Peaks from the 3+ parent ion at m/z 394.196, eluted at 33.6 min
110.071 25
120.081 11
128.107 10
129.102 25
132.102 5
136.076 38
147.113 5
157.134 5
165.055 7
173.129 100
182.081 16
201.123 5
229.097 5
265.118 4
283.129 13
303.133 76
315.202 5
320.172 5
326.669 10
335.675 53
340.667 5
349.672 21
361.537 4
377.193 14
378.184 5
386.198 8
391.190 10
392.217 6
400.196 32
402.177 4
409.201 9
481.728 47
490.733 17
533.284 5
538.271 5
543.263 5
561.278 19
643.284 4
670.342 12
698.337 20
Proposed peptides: {"SIYRGPSHTY": "fairly confident"}
Modified residues: none; Elemental formula: C53H77N15O16; Cleavages seen: 4 of 9; Protein match: Fibronectin type III domain-containing protein 3B (FNDC3B, Q53EP0); Location: 1006-1015; Order not shown by the fragments: S1-I2, R4-H8
Assignments:
ion	m/z
y1	182.081
y2	283.129
y7 2+	409.201
y8 2+	490.733
b2	201.123
y2-H2O	265.118
y3-H2O	402.177
y6-H2O	643.284
y7-H2O 2+	400.196
y8-H2O 2+	481.728
y9-H2O 2+	538.271
a2	173.129
internal-YR	320.172
internal-YRG	377.193
immonium H	110.071
immonium Y	136.076

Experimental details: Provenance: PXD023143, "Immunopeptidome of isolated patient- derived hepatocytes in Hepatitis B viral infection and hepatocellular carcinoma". Sample source (organism): Homo sapiens. Sample details: extract: HLA-I bound peptides (immunoprecipitation). The peptides under study were measured in the absence of a protease digestion step. Recorded with HCD fragmentation (instrument: Orbitrap Fusion Lumos).